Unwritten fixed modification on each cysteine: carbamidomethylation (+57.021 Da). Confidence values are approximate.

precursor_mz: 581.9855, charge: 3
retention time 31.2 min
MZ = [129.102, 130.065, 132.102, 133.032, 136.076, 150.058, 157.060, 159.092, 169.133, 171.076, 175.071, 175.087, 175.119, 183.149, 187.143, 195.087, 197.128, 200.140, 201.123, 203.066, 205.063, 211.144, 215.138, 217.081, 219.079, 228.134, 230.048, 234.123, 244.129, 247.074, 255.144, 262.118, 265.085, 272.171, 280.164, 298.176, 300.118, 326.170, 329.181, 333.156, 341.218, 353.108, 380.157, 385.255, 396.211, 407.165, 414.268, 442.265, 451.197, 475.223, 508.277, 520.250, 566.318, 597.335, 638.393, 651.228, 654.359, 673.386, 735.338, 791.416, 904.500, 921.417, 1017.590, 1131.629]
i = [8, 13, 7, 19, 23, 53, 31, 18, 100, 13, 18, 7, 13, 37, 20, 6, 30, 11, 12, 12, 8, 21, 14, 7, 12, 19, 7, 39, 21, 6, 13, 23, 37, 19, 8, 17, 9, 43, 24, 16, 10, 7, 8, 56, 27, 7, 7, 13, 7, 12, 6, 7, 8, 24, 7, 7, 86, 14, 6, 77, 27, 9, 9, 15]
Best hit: SDPVTLNLLHGPDLPR (0.99)
Chemical formula: C77H126N22O24
Calculated mass: 1742.9315 Da
Mass error: +1.8 ppm
Intensity explained: 43%
Bond coverage: 12 of 15
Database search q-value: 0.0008
Annotated peaks:
y6	654.359
y7	791.416
y3	385.255
int PDL	326.170
y8	904.500
y7++	396.211
int TLN	329.181
y5	597.335
y2	272.171
a2	175.071
int PVT	298.176
y10	1131.629
y12++	673.386
int TLNL	442.265
y2-NH3	255.144
y1	175.119
b2	203.066
int LNL	341.218
y9	1017.590
b3	300.118
int PVT-H2O	280.164
y10++	566.318
int HGPD	407.165

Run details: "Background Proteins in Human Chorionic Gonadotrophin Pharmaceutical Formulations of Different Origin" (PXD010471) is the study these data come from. Organism of origin: Homo sapiens. Protease used: trypsin. Acquisition details: instrument Q Exactive, fragmentation HCD.